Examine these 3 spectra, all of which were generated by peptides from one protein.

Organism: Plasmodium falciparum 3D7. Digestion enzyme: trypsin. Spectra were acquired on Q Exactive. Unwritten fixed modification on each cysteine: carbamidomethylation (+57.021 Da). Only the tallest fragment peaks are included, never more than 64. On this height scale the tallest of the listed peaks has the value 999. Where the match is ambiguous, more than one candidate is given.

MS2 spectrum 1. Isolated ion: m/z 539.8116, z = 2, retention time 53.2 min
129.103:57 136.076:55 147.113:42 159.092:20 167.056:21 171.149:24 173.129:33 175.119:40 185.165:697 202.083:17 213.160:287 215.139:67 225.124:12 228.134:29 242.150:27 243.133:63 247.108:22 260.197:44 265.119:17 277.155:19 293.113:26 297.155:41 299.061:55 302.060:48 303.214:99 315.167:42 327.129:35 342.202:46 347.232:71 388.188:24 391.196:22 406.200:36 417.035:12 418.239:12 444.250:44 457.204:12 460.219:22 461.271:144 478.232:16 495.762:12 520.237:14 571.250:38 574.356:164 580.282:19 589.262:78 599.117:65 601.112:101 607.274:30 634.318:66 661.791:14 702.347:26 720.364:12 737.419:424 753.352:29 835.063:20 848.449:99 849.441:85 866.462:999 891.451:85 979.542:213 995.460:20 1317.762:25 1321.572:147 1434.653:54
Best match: VLEYLNSIK (almost certain)
Labelled peaks: y1-H2O (129.10), Imm-Y (136.08), y1 (147.11), a2 (185.17), internal NS (202.08), b2 (213.16), internal LE-CO (215.14), internal LE-H2O (225.12), internal LN (228.13), internal LE (243.13), y2 (260.20), internal EY-CO (265.12), internal YL (277.16), internal EY (293.11), internal LNS-H2O (297.16), internal LNS (315.17), b3 (342.20), y3 (347.23), internal LEY-H2O (388.19), internal YLN (391.20), internal LEY (406.20), y4-NH3 (444.25), y4 (461.27), internal YLNS (478.23), internal EYLN (520.24), y5 (574.36), y6 (737.42), y7-H2O (848.45), y7-NH3 (849.44), y7 (866.46), y8 (979.54)
Looks chimeric with: LQYHMANHPNDIAVVVGSITDDKR, 5+, precursor 539.48. Ions: y1 (175.12), b2 (242.15), y2 (303.21), y3 (418.24), y5 (634.32), y8 (891.45), b11 (1321.57), b12 (1434.65)

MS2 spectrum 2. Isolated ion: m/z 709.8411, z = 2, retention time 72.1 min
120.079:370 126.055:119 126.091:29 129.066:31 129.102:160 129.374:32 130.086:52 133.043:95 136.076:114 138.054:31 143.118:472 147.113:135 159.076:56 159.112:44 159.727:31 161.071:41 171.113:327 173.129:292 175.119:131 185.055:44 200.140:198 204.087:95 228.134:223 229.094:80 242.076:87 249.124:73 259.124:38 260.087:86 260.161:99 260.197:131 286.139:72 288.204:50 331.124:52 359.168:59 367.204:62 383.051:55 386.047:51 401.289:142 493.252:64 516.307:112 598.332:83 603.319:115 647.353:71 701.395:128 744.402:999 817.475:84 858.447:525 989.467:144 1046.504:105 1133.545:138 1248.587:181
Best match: AVDSGMNPMDLLR (almost certain)
Labelled peaks: a2 (143.12), b2 (171.11), y1 (175.12), internal DSG-H2O (242.08), internal DSG (260.09), b3 (286.14), y2 (288.20), y3 (401.29), y4 (516.31), y5 (647.35), y6 (744.40), y7 (858.45), y9 (1046.50), y10 (1133.55), y11 (1248.59)

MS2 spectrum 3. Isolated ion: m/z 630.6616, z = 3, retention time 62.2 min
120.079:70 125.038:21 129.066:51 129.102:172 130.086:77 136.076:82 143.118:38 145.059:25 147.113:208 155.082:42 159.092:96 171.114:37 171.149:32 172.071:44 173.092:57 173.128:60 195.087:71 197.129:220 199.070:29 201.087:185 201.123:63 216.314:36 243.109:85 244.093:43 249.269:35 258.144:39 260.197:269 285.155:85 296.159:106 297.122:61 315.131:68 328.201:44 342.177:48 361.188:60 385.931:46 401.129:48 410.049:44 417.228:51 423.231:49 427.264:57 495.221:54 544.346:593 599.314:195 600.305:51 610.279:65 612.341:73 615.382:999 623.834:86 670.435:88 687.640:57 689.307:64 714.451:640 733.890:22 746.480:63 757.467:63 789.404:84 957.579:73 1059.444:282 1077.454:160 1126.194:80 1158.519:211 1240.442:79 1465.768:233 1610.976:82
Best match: (pyro)-QIAENAGHEGSVVAGNILK (almost certain)
Labelled peaks: internal AG (129.07), y1-H2O (129.10), y1-NH3 (130.09), internal VA-CO (143.12), internal GS (145.06), y1 (147.11), internal VA (171.11), internal GN (172.07), internal AE-CO (173.09), internal GH (195.09), a2 (197.13), internal AE (201.09), internal NAG (243.11), internal EN (244.09), y2 (260.20), internal GNI (285.16), b3 (296.16), internal AEN (315.13), internal VAGN (342.18), y5 (544.35), b6 (610.28), y12²⁺ (612.34), y6 (615.38), y7 (714.45), y16-NH3²⁺ (789.40), y10 (957.58), b11-H2O (1059.44), b11 (1077.45), b12-H2O (1158.52), y15 (1465.77)

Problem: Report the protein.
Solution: Heat shock protein 60 (PF3D7_1015600, Q8IJN9).

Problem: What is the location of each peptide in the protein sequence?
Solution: AVDSGMNPMDLLR (135-147), VLEYLNSIK (156-164), QIAENAGHEGSVVAGNILK (483-501).

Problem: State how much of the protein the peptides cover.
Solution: A total of 41 of 580 residues (7%).